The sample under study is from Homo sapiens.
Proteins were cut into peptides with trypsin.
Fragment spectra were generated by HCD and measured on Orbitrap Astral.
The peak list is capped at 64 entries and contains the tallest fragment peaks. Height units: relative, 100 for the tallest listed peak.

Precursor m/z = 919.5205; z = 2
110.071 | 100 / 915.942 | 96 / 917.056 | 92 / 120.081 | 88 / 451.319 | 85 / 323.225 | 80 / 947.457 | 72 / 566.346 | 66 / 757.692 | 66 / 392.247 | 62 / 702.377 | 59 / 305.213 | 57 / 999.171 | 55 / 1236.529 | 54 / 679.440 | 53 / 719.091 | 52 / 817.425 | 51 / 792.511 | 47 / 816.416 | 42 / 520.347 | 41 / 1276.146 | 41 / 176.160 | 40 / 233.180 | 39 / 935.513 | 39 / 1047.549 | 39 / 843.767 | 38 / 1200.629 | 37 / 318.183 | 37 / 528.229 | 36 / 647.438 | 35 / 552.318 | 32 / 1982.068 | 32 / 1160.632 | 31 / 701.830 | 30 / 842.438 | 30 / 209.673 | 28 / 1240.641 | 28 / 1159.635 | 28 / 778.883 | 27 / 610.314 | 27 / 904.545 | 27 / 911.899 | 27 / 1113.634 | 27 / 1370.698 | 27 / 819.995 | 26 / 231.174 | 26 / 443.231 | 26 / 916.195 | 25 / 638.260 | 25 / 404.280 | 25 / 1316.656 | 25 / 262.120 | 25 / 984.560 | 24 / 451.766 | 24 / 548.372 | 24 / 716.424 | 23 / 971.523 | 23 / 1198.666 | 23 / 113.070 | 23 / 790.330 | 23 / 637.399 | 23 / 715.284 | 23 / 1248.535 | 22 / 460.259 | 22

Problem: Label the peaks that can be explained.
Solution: 120.08 (imm F), 305.21 (tag ion), 392.25 (b_1), 451.32 (y_1), 566.35 (y_2), 679.44 (y_3), 702.38 (b_3), 792.51 (y_4), 816.42 (b_4), 947.46 (b_5), 1159.64 (b_7), 1160.63 (b_7 13C), 1370.70 (b_9-NH3)

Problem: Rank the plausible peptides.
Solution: (tmtpro)-SYFNMVLIDK(tmtpro)
Assignment confidence: very strong